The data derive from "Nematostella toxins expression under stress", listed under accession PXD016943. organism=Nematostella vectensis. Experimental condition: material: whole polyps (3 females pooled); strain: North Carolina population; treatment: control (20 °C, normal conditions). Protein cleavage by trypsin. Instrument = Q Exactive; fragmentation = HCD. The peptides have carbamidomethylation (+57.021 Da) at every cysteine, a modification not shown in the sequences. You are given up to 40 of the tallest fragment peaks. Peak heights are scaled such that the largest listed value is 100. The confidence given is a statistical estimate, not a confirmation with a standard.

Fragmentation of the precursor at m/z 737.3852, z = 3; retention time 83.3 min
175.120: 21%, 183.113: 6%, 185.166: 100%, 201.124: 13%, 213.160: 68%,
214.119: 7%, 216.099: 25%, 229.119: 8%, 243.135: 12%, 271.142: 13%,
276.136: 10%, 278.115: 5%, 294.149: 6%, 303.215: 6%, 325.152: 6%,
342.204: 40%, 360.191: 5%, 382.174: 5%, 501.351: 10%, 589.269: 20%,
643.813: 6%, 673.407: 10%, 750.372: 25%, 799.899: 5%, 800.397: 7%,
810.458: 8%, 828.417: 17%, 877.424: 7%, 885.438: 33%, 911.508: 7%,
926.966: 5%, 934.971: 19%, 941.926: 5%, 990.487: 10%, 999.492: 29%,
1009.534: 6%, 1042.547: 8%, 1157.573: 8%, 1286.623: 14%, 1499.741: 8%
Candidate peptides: {"VIEVNGVNVEDMTHGDVVKR": "near certain, 99%"}
Mods: none
Chemical formula: C93H156N28O32S
Calculated monoisotopic mass: 2209.1161 Da
Error: +8.0 ppm
Explained intensity: 82%
Bond coverage: 15 of 19
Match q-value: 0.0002
Protein: PDZ domain-containing protein (NEMVEDRAFT_v1g29735, A7S1S4)
Taxon: Nematostella vectensis
Marked peaks: 185.17 a2, 213.16 b2, 342.20 b3, 885.44 y16++, 999.49 y18++, 750.37 y13++, 175.12 y1, 934.97 y17++, 828.42 y15++, 1286.62 y11, 201.12 int(EV-CO), 271.14 int(VNG), 243.14 int(IE), 501.35 y4, 673.41 y6, 990.49 y18-H2O++, 1157.57 y10, 810.46 y7, 1499.74 y13, 1042.55 y9, 229.12 int(EV), 911.51 y8, 214.12 int(VN), 800.40 y14++ M+1, 643.81 y11++, 303.22 y2, 799.90 y14++